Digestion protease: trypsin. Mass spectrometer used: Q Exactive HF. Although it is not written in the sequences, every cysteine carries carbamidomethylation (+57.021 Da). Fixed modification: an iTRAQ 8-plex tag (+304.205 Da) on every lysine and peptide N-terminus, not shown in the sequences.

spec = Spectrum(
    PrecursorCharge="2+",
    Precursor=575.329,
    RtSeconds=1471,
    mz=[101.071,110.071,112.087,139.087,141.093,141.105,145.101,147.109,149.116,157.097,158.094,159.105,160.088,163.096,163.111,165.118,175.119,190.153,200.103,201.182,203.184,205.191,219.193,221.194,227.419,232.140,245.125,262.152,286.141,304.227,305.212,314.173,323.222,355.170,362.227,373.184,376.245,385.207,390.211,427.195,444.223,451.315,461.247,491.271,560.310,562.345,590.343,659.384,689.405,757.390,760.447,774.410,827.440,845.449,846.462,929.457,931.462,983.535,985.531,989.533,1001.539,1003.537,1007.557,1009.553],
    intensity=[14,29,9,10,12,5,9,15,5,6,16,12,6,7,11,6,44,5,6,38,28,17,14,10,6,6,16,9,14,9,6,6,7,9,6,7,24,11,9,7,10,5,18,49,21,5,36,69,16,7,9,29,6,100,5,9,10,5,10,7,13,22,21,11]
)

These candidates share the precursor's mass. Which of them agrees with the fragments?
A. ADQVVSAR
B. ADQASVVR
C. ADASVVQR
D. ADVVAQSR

Option D. Counting the matched b and y ions gives 5 for A, 5 for B, 5 for C and 12 for D.

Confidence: 99%
Fragment ions: 101.071 = Q immonium, 112.087 = R-NH3 immonium, 158.094 = y1-NH3, 175.119 = y1, 200.103 = internal-AQ, 245.125 = y2-NH3, 262.152 = y2, 305.212 = tag ion, 314.173 = internal-DVV, 373.184 = y3-NH3, 376.245 = b1, 385.207 = internal-DVVA, 390.211 = y3, 444.223 = y4-NH3, 461.247 = y4, 491.271 = b2, 560.310 = y5, 562.345 = a3, 590.343 = b3, 659.384 = y6, 689.405 = b4, 757.390 = y7-NH3, 760.447 = b5, 774.410 = y7